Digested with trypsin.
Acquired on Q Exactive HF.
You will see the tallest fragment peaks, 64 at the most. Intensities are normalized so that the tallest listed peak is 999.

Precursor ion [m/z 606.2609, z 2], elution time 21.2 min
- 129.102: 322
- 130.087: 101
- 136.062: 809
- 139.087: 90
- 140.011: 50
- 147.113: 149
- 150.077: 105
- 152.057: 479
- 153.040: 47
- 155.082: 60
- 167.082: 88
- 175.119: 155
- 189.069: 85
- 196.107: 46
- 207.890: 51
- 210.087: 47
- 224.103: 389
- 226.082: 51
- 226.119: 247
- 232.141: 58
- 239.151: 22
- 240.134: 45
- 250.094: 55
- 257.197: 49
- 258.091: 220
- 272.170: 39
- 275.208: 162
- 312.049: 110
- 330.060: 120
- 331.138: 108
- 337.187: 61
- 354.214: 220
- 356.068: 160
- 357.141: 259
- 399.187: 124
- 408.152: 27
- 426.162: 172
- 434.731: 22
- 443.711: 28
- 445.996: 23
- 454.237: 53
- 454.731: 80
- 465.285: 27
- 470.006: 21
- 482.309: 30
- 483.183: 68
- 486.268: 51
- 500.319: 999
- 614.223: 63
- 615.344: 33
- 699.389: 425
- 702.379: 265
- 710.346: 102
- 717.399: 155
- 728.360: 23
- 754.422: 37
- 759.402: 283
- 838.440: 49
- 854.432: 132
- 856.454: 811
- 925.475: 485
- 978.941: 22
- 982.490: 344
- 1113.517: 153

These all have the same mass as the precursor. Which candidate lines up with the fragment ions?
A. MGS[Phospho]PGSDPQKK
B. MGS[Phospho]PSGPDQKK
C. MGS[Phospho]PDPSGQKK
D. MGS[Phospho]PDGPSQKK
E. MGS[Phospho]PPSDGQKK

Candidate A.

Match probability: 99%
What each peak is: 500.32 (y(4)) | 856.45 (y(8)) | 925.48 (y(9)-H3PO4) | 982.49 (y(10)-H3PO4) | 129.10 (y(1)-H2O) | 759.40 (y(7)) | 702.38 (y(6)) | 357.14 (int(PGSD)) | 226.12 (int(PQ)) | 258.09 (b(3)-H3PO4) | 354.21 (int(PQK)) | 275.21 (y(2)) | 356.07 (b(3)) | 147.11 (y(1)) | 130.09 (y(1)-NH3) | 189.07 (b(2)) | 614.22 (b(7)-H3PO4) | 155.08 (int(PG)) | 838.44 (y(8)-H2O) | 257.20 (y(2)-H2O) | 615.34 (y(5)) | 482.31 (y(4)-H2O)